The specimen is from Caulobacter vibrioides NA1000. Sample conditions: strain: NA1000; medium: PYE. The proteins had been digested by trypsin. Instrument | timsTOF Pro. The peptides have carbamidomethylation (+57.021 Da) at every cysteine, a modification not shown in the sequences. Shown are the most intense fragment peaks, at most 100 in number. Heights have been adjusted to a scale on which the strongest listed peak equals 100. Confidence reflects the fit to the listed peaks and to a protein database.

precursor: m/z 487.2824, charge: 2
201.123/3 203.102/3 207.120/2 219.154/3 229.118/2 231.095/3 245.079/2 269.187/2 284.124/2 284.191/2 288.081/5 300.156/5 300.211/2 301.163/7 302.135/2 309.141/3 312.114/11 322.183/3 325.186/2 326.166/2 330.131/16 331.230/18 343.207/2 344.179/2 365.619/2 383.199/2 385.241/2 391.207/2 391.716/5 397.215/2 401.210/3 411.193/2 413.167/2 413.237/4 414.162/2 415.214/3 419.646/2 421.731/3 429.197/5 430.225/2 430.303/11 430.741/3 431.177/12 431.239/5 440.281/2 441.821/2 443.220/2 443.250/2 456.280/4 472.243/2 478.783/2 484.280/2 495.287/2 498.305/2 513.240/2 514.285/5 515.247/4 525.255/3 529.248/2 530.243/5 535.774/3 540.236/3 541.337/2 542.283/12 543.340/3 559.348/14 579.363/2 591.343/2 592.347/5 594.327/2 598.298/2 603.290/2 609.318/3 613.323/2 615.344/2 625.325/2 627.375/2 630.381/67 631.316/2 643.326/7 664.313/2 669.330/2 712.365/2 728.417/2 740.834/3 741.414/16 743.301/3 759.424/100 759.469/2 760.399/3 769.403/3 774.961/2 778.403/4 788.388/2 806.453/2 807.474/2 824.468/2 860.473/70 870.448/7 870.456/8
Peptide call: LTEAEVLAK
Match confidence: high
Could also be: -
Molecular formula: C43H76N10O15
Error: +1.1 ppm
Matched intensity: 63%
Cleavages seen: 6 of 8
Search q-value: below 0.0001
From protein: GTPase HflX (hflX, A0A0H3C7H6)
Location: 233-241
Taxon: Caulobacter vibrioides
Assignments:
m/z 759.424: y7
m/z 860.473: y8
m/z 630.381: y6
m/z 331.230: y3
m/z 330.131: internal EAE
m/z 741.414: y7-H2O
m/z 559.348: y5
m/z 431.177: internal TEAE
m/z 430.303: y4
m/z 643.326: b6
m/z 300.156: internal AEV
m/z 429.197: internal EAEV
m/z 413.237: internal AEVL
m/z 201.123: y2-NH3
m/z 415.214: b4
m/z 430.741: y8++
m/z 421.731: y8-H2O++
m/z 344.179: b3
m/z 625.325: b6-H2O
m/z 229.118: internal EV
m/z 326.166: b3-H2O
m/z 397.215: b4-H2O
m/z 302.135: internal TEA
m/z 541.337: y5-H2O
m/z 284.124: internal TEA-H2O